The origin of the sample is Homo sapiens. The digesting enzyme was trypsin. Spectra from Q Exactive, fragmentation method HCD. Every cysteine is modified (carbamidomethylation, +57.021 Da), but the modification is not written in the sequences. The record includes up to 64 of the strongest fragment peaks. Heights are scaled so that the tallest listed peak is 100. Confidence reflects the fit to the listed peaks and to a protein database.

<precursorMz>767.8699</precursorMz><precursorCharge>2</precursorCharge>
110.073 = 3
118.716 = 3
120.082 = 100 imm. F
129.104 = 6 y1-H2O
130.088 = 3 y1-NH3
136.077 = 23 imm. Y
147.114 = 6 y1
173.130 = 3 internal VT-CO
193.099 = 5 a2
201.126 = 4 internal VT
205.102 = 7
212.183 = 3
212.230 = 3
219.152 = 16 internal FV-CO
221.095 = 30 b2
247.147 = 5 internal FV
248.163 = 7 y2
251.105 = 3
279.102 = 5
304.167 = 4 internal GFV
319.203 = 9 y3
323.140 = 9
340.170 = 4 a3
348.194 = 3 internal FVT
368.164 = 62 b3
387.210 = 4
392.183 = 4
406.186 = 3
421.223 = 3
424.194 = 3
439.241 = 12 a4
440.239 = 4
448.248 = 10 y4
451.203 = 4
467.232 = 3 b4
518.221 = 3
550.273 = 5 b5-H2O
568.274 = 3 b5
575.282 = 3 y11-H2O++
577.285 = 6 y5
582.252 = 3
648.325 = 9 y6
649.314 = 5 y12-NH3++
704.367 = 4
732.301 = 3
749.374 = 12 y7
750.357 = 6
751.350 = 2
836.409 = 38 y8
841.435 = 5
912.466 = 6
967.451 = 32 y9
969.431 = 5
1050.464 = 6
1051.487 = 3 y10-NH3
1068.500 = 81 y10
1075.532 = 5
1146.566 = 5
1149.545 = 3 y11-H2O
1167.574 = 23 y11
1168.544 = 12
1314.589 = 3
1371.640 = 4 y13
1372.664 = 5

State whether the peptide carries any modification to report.
No modification to report.

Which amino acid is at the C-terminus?
Lysine, i.e. K.

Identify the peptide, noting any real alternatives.
YGFVTMSTAEEATK (confidence 0.99)

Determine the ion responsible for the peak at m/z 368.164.
Peak at m/z 368.164, assigned b3: the first 3 residues (YGF), charge 1+.

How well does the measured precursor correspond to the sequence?
The theoretical value, m/z 767.8583, yields a relative error of +15.1 ppm.